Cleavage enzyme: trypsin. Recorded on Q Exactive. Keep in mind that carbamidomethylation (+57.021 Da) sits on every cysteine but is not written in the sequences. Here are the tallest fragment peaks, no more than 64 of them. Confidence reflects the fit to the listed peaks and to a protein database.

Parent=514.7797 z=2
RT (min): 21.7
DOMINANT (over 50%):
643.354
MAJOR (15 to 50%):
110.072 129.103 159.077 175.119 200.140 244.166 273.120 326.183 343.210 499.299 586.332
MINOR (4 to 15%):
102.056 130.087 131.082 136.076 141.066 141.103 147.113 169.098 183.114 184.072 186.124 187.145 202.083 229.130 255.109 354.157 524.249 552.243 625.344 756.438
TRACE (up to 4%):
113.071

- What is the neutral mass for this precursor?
  The neutral mass is 1027.545 Da, from (m/z − 1.00728) × 2.

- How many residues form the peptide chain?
  Number of residues: 11.

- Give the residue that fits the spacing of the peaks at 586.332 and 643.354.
  The two peaks differ by 57.022; this matches glycine (G), residue mass 57.021.

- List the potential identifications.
  ASNLGSGVPAR
Conf.: firm, 99%

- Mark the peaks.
  y1 (175.119), y3 (343.210), y5 (499.299), y6 (586.332), y7 (643.354), y8 (756.438), b2 (159.077), b3 (273.120), y2-NH3 (229.130), y3-NH3 (326.183), y7-H2O (625.344), b2-H2O (141.066), b3-H2O (255.109), a2 (131.082), internal PA-CO (141.103), internal PA (169.098), internal SN-H2O (184.072), internal SN (202.083)